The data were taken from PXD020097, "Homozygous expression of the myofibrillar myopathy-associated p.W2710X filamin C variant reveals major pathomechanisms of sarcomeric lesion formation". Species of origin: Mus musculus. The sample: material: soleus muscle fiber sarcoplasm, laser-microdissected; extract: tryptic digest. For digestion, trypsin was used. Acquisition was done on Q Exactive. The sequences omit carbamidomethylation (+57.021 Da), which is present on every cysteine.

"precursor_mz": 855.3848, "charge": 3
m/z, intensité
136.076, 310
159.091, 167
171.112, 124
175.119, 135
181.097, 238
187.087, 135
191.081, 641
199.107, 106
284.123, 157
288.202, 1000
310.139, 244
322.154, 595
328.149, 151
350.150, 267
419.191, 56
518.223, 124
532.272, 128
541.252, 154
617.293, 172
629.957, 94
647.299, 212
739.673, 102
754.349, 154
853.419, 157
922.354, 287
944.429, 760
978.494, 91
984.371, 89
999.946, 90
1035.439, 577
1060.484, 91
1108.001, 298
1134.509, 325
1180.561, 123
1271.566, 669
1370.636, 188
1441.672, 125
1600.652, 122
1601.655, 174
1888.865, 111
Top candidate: YWPTEPGEYAVHVICDDEDIR - 0.99
Modified residues: only the fixed ones; Molecular formula: C114H162N28O38S; Calculated monoisotopic mass: 2563.1326 Da; Precursor mass error: +0.0 ppm; Backbone bonds with an ion: 12 of 20; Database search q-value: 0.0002
Ion assignments:
  136.076 immonium Y
  159.091 immonium W
  171.112 int AV
  175.119 y1
  181.097 int PT-18
  199.107 int PT
  284.123 int EPG
  288.202 y2
  310.139 int PTE-18
  322.154 a2
  328.149 int PTE
  350.150 b2
  518.223 y8^2
  532.272 y4
  617.293 int PGEYAV
  647.299 y5
  922.354 y7
  944.429 y16^2
  999.946 y17-18^2
  1035.439 y8
  1108.001 y19^2
  1134.509 y9
  1271.566 y10
  1370.636 y11
  1441.672 y12